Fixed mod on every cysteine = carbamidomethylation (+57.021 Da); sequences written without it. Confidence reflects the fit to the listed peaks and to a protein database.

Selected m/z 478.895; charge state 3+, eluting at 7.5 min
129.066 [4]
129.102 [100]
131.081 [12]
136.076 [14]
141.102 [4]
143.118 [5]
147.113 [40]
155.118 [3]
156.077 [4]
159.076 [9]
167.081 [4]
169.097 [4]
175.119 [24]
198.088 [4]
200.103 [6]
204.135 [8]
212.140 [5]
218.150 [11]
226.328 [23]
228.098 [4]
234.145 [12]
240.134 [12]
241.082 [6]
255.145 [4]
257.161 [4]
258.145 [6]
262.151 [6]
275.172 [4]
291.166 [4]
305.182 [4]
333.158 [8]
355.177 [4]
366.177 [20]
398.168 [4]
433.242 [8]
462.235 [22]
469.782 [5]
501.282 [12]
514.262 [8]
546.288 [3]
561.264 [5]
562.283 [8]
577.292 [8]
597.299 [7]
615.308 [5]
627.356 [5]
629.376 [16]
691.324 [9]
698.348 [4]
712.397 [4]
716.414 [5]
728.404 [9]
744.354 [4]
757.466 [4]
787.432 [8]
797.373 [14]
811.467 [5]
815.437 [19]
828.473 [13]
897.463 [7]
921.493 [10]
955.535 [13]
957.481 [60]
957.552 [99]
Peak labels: 147.113 [y(1)+ +K]; 275.172 [y(2)+ +Q]; 433.242 [y(4)+ +GT]; 562.283 [y(5)+ +E]; 691.324 [y(6)+ +E]; 514.262 [b(6)+]; 615.308 [b(7)+ +T]; 744.354 [b(8)+ +E]; 129.102 [y(1)-H2O+]; 257.161 [y(2)-H2O+]; 258.145 [y(2)-NH3+]; 597.299 [b(7)-H2O+]
Possible peptides: {"KAEGAGTEEEGTQK": "strong"}
Formula: C57H95N17O26; Calculated mass: 1433.6634 Da; Backbone bonds with an ion: 7 of 13; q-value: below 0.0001; From protein: Brain acid soluble protein 1 (Basp1, Q05175); Location: 25-38; Taxon: Rattus norvegicus; Measured neutral mass: 1433.663 Da

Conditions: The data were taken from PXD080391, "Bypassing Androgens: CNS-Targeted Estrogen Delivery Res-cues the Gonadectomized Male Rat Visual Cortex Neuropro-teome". Species of origin: Rattus norvegicus. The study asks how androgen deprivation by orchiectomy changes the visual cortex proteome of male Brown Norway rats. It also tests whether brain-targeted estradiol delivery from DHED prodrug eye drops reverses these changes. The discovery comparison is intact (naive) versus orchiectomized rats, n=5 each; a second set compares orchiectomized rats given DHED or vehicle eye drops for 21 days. Sample details: strain: Brown Norway; material: visual cortex. Protein cleavage by trypsin. The measurements were made on Orbitrap Exploris 480.